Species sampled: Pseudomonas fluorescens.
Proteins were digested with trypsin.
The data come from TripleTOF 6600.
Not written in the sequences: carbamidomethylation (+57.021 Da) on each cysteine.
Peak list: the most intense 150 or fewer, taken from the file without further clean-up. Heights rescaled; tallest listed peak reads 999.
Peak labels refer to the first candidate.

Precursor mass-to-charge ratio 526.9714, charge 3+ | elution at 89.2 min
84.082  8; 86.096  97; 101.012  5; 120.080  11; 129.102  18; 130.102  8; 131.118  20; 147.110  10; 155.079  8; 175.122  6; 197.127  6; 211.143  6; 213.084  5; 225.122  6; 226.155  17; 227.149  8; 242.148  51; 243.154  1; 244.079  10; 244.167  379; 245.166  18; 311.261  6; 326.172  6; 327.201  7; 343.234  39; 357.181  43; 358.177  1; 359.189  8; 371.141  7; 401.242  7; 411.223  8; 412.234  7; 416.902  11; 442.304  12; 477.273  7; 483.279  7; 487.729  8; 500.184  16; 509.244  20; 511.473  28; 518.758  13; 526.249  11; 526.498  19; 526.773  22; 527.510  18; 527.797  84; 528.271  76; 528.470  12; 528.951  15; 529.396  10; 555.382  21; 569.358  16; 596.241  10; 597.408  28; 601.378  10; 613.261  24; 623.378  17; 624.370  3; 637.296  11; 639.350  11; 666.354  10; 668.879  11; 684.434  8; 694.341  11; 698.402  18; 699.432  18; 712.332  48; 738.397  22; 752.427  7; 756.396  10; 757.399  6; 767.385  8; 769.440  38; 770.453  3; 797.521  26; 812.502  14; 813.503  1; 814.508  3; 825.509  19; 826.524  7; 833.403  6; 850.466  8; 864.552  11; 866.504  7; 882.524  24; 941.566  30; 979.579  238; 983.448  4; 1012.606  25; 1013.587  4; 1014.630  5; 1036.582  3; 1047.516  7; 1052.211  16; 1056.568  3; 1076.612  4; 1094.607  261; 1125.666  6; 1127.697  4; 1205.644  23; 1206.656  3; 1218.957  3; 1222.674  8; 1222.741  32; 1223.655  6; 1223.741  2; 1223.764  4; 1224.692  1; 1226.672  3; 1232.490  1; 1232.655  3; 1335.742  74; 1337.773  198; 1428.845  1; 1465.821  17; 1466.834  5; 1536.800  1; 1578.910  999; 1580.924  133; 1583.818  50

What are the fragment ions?
147.110 y1+ +K, 244.167 y2+ +P, 359.189 y3+ +D, 699.432 y6+ +VKI, 941.566 y8+ +EL, 1012.606 y9+ +A, 1125.666 y10+ +L, 1222.741 y11+ +P, 1337.773 y12+ +D, 1465.821 y13+ +Q, 242.148 b2+ +LQ, 357.181 b3+ +D, 767.385 b7+, 1335.742 b12+, 129.102 y1-H2O+, 226.155 y2-H2O+, 225.122 b2-NH3+, 1578.910 prec+, 326.172 int(DPL), 411.223 int(PLAE), 623.378 int(PLAELV), 84.082 imm K-NH3, 86.096 imm L/I, 243.154 b2+ 13C, 1223.741 y11+ 13C, 1466.834 y13+ 13C

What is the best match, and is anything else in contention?
LQDPLAELVKIDPK [almost certain]

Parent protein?
RNA-binding transcriptional accessory protein (DL347_21460, A0A7Z6MVP5), residues 448 to 461 (shared; other genes: 32).

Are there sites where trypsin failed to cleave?
Number missed: 1, directly after K10.

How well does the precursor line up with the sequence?
Expected m/z 526.9749; deviation -6.6 ppm.

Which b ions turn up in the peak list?
b2, b3, b7 and b12.